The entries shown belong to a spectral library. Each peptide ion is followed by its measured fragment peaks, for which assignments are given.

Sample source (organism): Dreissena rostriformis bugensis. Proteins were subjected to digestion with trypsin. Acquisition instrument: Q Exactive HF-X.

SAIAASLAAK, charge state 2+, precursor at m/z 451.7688
mz: 101.071, i: 13
mz: 110.072, i: 39
mz: 116.071, i: 32
mz: 120.081, i: 49
mz: 126.055, i: 21
mz: 129.102, i: 100, ion: y1-H2O+
mz: 130.087, i: 21, ion: y1-NH3+
mz: 131.082, i: 52, ion: a2+
mz: 136.076, i: 34
mz: 138.055, i: 30
mz: 147.113, i: 32, ion: y1+
mz: 157.134, i: 33, ion: int AI-CO
mz: 158.092, i: 16
mz: 159.077, i: 41, ion: b2+
mz: 173.128, i: 21
mz: 175.119, i: 88
mz: 185.129, i: 23, ion: int AI
mz: 201.124, i: 20, ion: y2-NH3+
mz: 204.135, i: 16
mz: 218.150, i: 20, ion: y2+
mz: 260.088, i: 12
mz: 272.161, i: 28, ion: b3+
mz: 289.188, i: 18, ion: y3+
mz: 325.189, i: 15, ion: b4-H2O+
mz: 343.200, i: 16, ion: b4+
mz: 396.223, i: 15, ion: b5-H2O+
mz: 414.235, i: 18, ion: b5+
mz: 434.226, i: 12
mz: 466.240, i: 17
mz: 489.307, i: 16, ion: y5+
mz: 560.339, i: 56, ion: y6+
mz: 567.284, i: 15
mz: 631.378, i: 93, ion: y7+
mz: 662.381, i: 13
mz: 673.267, i: 21
mz: 683.417, i: 16
mz: 687.356, i: 14
mz: 698.363, i: 52
mz: 744.464, i: 21, ion: y8+
mz: 758.431, i: 17
Confidence: firm, 99%

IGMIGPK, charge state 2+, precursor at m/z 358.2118
mz: 104.053, i: 7, ion: imm. M
mz: 110.072, i: 16
mz: 120.081, i: 14
mz: 129.102, i: 44, ion: y1-H2O+
mz: 130.086, i: 17, ion: y1-NH3+
mz: 136.076, i: 7
mz: 143.118, i: 8, ion: a2+
mz: 147.113, i: 29, ion: y1+
mz: 159.113, i: 10
mz: 171.113, i: 9, ion: b2+
mz: 173.129, i: 31
mz: 175.119, i: 12
mz: 183.113, i: 9
mz: 187.107, i: 6
mz: 199.180, i: 6
mz: 201.124, i: 6
mz: 215.139, i: 8
mz: 226.155, i: 6, ion: y2-H2O+
mz: 232.141, i: 4
mz: 242.186, i: 7
mz: 244.165, i: 27, ion: y2+
mz: 258.145, i: 14
mz: 260.197, i: 21
mz: 267.108, i: 5
mz: 270.182, i: 9
mz: 296.150, i: 5
mz: 301.187, i: 41, ion: y3+
mz: 324.146, i: 6
mz: 331.208, i: 5
mz: 343.162, i: 6
mz: 375.220, i: 4
mz: 378.138, i: 5
mz: 396.152, i: 6
mz: 414.272, i: 18, ion: y4+
mz: 488.306, i: 5
mz: 529.372, i: 7
mz: 545.310, i: 14, ion: y5+
mz: 602.333, i: 100, ion: y6+
mz: 616.403, i: 26
mz: 617.421, i: 7
Confidence: firm, 99%

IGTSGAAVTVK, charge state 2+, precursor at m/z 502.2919
mz: 101.071, i: 12
mz: 102.055, i: 15
mz: 110.072, i: 15
mz: 129.102, i: 100, ion: y1-H2O+
mz: 130.087, i: 14, ion: y1-NH3+
mz: 143.118, i: 30, ion: a2+
mz: 147.113, i: 26, ion: y1+
mz: 171.113, i: 37, ion: b2+
mz: 175.119, i: 59
mz: 187.144, i: 23
mz: 201.124, i: 58
mz: 229.119, i: 23
mz: 232.141, i: 67
mz: 347.229, i: 32, ion: y3+
mz: 433.220, i: 20
mz: 436.746, i: 35, ion: y10-H2O++
mz: 469.244, i: 13, ion: b6-H2O+
mz: 492.256, i: 19
mz: 517.344, i: 14
mz: 520.252, i: 48
mz: 529.260, i: 12
mz: 537.772, i: 14
mz: 547.281, i: 11
mz: 588.380, i: 12
mz: 593.782, i: 19
mz: 602.293, i: 15
mz: 605.342, i: 14
mz: 645.397, i: 38, ion: y7+
mz: 646.310, i: 24
mz: 662.358, i: 13
mz: 676.321, i: 24
mz: 678.836, i: 14
mz: 690.355, i: 35
mz: 732.426, i: 33, ion: y8+
mz: 773.375, i: 12
mz: 775.375, i: 60
mz: 833.480, i: 14, ion: y9+
mz: 872.481, i: 20, ion: y10-H2O+
mz: 876.420, i: 65
mz: 890.494, i: 49, ion: y10+
Confidence: firm, 99%

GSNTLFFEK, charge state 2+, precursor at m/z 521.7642
mz: 101.071, i: 21
mz: 102.055, i: 17, ion: imm. E
mz: 110.072, i: 29
mz: 117.066, i: 27, ion: a2+
mz: 120.081, i: 94, ion: imm. F
mz: 129.102, i: 100, ion: y1-H2O+
mz: 130.086, i: 50, ion: y1-NH3+
mz: 136.076, i: 56
mz: 145.061, i: 33, ion: b2+
mz: 147.113, i: 100, ion: y1+
mz: 159.092, i: 17
mz: 175.119, i: 53
mz: 181.097, i: 44
mz: 187.144, i: 31, ion: int TL-CO
mz: 197.128, i: 23, ion: int TL-H2O
mz: 200.140, i: 19
mz: 201.123, i: 23
mz: 209.092, i: 28
mz: 215.139, i: 37, ion: int TL
mz: 216.098, i: 26, ion: int NT
mz: 228.134, i: 24
mz: 240.134, i: 16
mz: 258.145, i: 39, ion: y2-H2O+
mz: 260.197, i: 27
mz: 261.160, i: 21, ion: int LF
mz: 267.149, i: 15, ion: int FF-CO
mz: 276.156, i: 41, ion: y2+
mz: 277.118, i: 16, ion: int FE
mz: 295.143, i: 14, ion: int FF
mz: 375.223, i: 17
mz: 423.223, i: 72, ion: y3+
mz: 441.226, i: 18, ion: y7-NH3++
mz: 570.292, i: 98, ion: y4+
mz: 575.335, i: 21
mz: 683.376, i: 46, ion: y5+
mz: 703.395, i: 20
mz: 709.340, i: 15
mz: 784.429, i: 30, ion: y6+
mz: 794.402, i: 15
mz: 881.441, i: 15, ion: y7-NH3+
Confidence: firm, 99%

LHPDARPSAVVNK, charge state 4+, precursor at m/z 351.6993
mz: 110.072, i: 24, ion: imm. H
mz: 129.102, i: 37, ion: y1-H2O+
mz: 130.087, i: 10, ion: y1-NH3+
mz: 147.113, i: 21, ion: y1+
mz: 166.061, i: 33
mz: 169.097, i: 3
mz: 175.119, i: 3
mz: 178.134, i: 9
mz: 197.092, i: 3
mz: 207.161, i: 3
mz: 209.092, i: 10
mz: 214.119, i: 6, ion: int VN
mz: 223.156, i: 25, ion: a2+
mz: 226.119, i: 16
mz: 234.124, i: 40
mz: 243.145, i: 4, ion: y2-H2O+
mz: 244.129, i: 14, ion: y2-NH3+
mz: 251.151, i: 100, ion: b2+
mz: 261.156, i: 39, ion: y2+
mz: 360.225, i: 34, ion: y3+
mz: 394.218, i: 4, ion: b7++
mz: 402.708, i: 4
mz: 412.230, i: 5, ion: int ARPS
mz: 416.707, i: 4
mz: 437.731, i: 4, ion: b8++
mz: 440.225, i: 8, ion: int PDAR
mz: 455.273, i: 16
mz: 459.296, i: 3, ion: y4+
mz: 473.249, i: 6, ion: b9++
mz: 483.268, i: 14
mz: 554.344, i: 5
mz: 582.339, i: 4
mz: 596.315, i: 4
mz: 606.299, i: 8
mz: 624.311, i: 13, ion: int PDARPS
mz: 667.352, i: 45
mz: 677.335, i: 4
mz: 695.347, i: 45
mz: 766.421, i: 11
mz: 794.414, i: 10
Confidence: firm, 99%

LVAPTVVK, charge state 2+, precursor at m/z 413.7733
mz: 120.081, i: 9
mz: 127.087, i: 6
mz: 129.102, i: 13, ion: y1-H2O+
mz: 130.087, i: 5, ion: y1-NH3+
mz: 136.076, i: 5
mz: 147.113, i: 13, ion: y1+
mz: 155.082, i: 8
mz: 159.113, i: 43
mz: 161.118, i: 7
mz: 175.119, i: 8
mz: 181.098, i: 5, ion: int PT-H2O
mz: 185.165, i: 100, ion: a2+
mz: 187.108, i: 8
mz: 187.144, i: 7
mz: 199.108, i: 6, ion: int PT
mz: 213.160, i: 35, ion: b2+
mz: 246.181, i: 13, ion: y2+
mz: 252.134, i: 7, ion: int APT-H2O
mz: 270.146, i: 11, ion: int APT
mz: 272.178, i: 10, ion: y5++
mz: 280.165, i: 12, ion: int PTV-H2O
mz: 298.176, i: 14, ion: int PTV
mz: 341.219, i: 11
mz: 345.251, i: 9, ion: y3+
mz: 351.202, i: 15
mz: 369.211, i: 19, ion: int VAPT
mz: 397.246, i: 11, ion: int PTVV
mz: 440.287, i: 11
mz: 446.299, i: 6, ion: y4+
mz: 450.273, i: 9
mz: 468.281, i: 12
mz: 525.284, i: 5
mz: 543.349, i: 31, ion: y5+
mz: 545.344, i: 6
mz: 596.377, i: 6, ion: y6-H2O+
mz: 613.340, i: 6
mz: 614.387, i: 66, ion: y6+
mz: 638.378, i: 7
mz: 639.379, i: 10
mz: 713.456, i: 16, ion: y7+
Confidence: firm, 99%